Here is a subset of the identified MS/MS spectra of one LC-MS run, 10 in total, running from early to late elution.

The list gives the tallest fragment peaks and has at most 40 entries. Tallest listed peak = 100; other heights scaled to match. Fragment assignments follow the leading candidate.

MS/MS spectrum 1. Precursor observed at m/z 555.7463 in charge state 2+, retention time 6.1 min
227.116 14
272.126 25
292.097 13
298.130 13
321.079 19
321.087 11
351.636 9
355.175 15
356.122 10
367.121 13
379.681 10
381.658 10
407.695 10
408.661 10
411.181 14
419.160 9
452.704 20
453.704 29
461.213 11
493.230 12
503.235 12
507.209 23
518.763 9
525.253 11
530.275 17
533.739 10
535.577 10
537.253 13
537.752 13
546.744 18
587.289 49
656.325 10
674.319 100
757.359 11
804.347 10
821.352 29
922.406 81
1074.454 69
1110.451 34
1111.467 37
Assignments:
530.28	y6
587.29	y7
674.32	y8
821.35	y9
411.18	y9²⁺
922.41	y10
757.36	y9-CH4SO
452.70	y10-H2O²⁺
272.13	b3-H2O
419.16	b4-H2O
546.74	prec-H2O²⁺
292.10	int M(ox)SG
Proposed peptide: STTM(ox)SGGGSGPR [90%]

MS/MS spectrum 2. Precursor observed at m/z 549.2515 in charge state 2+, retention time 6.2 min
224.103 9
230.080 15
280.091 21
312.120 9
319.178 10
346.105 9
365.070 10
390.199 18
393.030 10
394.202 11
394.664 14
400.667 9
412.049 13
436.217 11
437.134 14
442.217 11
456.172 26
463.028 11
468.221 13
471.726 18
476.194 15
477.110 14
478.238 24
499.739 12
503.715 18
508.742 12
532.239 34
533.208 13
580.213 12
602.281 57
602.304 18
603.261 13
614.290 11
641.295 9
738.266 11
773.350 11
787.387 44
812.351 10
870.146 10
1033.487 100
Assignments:
390.20	y3
602.28	y5
787.39	y7
394.20	y7²⁺
476.19	b8²⁺
773.35	b7-CH4SO
456.17	int PDEN
Proposed peptide: YM(ox)GKPDENK [98%]

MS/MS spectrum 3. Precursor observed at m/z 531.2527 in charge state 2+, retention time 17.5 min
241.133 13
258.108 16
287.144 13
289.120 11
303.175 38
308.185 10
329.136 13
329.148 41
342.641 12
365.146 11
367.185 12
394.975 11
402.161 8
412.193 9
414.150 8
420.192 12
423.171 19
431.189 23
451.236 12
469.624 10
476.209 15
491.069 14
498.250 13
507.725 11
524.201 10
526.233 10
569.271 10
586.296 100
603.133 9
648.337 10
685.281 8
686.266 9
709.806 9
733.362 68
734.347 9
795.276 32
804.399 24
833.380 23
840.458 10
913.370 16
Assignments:
303.18	y2
586.30	y5
733.36	y6
367.19	y6²⁺
804.40	y7
258.11	b3
329.15	b4
476.21	b5
569.27	y5-NH3
431.19	int FPAD
Proposed peptide: GEAAFPADQR [90%]

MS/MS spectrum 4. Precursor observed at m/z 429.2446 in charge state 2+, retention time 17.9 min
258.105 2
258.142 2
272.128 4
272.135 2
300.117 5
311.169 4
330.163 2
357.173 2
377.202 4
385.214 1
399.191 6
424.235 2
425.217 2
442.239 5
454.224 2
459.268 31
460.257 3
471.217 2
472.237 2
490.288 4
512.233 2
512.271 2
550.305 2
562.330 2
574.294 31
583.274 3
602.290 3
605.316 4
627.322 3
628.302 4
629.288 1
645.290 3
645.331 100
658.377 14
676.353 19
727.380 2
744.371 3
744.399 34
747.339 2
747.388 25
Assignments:
459.27	y4
574.29	y5
645.33	y6
744.40	y7
272.14	y2-NH3
385.21	y3-NH3
442.24	y4-NH3
627.32	y6-H2O
628.30	y6-NH3
727.38	y7-NH3
Proposed peptide: IVADGLNR [99%]

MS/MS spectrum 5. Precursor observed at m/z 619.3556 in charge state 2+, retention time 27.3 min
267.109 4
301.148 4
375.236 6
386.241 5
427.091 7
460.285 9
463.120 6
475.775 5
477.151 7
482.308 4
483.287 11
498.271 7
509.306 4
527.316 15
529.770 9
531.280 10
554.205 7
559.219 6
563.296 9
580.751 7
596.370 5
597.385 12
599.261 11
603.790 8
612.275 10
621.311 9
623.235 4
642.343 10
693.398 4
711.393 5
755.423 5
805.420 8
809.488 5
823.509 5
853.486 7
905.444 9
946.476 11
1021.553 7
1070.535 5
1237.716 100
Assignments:
386.24	y4
483.29	y5
596.37	y6
711.39	y7
527.32	b5
642.34	b6
755.42	b7
693.40	y7-H2O
509.31	b5-H2O
Proposed peptide: LGDKIDLPPAAK [90%]

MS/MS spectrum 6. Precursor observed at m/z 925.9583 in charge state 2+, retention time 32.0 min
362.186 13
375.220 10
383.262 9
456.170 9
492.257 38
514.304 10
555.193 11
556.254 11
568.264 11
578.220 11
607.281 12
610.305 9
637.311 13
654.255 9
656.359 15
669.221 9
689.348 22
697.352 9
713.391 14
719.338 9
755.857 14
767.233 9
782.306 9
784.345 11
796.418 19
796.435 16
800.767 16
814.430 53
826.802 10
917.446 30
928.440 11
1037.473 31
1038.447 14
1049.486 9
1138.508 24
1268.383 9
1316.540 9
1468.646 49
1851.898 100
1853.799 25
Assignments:
492.26	y4
607.28	y5
1037.47	y9
1138.51	y10
1468.65	y14
784.35	y15²⁺
383.26	b4
656.36	b7
713.39	b8
814.43	b9
796.42	b9-H2O
917.45	prec-NH3²⁺
Proposed peptide: VALVSDAGTPM(ox)VSDPGYR [90%]

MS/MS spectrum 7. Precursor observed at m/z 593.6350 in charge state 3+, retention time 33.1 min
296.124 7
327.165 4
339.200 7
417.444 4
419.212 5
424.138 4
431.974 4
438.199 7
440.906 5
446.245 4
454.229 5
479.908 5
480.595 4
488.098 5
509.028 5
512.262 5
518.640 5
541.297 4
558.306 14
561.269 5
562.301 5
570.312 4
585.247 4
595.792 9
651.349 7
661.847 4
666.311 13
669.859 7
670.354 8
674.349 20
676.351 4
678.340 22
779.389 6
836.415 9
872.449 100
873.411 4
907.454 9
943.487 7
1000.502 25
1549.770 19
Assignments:
674.35	y6
872.45	y8
943.49	y9
1000.50	y10
669.86	y13²⁺
666.31	b6
779.39	b7
836.42	b8
907.45	b9
327.17	int GAPT
438.20	int PDPQ
454.23	int DPQL
Proposed peptide: IDPDPQLGAPTDEAAIR [90%]

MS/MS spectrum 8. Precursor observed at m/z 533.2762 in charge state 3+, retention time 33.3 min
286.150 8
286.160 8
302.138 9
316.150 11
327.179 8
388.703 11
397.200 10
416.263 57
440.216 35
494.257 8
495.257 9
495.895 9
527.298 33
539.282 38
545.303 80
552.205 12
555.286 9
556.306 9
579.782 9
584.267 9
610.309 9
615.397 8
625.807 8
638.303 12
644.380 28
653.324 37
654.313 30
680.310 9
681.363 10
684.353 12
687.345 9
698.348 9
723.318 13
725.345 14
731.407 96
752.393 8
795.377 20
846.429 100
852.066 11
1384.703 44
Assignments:
416.26	y3
545.30	y4
731.41	y6
846.43	y7
1384.70	y12
539.28	b6
653.32	b7
752.39	b8
286.15	y2-NH3
527.30	y4-H2O
316.15	int SVE
440.22	int PLDN
654.31	int PLDNVD
Proposed peptide: AAAPLDNVDSVELQR [99%]

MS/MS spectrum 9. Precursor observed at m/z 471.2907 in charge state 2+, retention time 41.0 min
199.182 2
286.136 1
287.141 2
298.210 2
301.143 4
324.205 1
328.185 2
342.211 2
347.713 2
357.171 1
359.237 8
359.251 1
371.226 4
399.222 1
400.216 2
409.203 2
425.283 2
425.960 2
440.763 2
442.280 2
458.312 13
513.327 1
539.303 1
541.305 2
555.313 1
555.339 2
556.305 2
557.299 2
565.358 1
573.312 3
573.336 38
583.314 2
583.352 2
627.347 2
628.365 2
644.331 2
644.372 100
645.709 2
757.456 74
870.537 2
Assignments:
359.24	y3
458.31	y4
573.34	y5
644.37	y6
757.46	y7
870.54	y8
298.21	b3
583.35	b6
342.21	y3-NH3
556.31	y5-NH3
627.35	y6-NH3
328.19	int DVL
399.22	int LADV
Proposed peptide: ALLADVLAR [99%]

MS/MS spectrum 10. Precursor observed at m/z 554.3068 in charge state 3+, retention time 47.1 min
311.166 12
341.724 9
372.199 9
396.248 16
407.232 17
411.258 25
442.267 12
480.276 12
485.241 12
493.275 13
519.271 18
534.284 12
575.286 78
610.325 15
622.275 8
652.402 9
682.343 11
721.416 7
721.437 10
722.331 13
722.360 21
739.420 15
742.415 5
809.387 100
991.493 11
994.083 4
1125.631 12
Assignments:
575.29	y6
722.36	y7
809.39	y8
610.33	y12²⁺
442.27	b4
652.40	b6
372.20	y4-H2O
991.49	y10-H2O
311.17	b3-H2O
721.42	b7-H2O
1125.63	b11-H2O
411.26	int SLPL
Proposed peptide: LQSLPLSLSFGQTGGR [90%]

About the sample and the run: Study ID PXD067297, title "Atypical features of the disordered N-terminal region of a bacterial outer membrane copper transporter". Sample from Caulobacter vibrioides NA1000. Conditions of this sample: strain: NA1000; medium: PYE. The digesting enzyme was trypsin. Recorded on timsTOF Pro.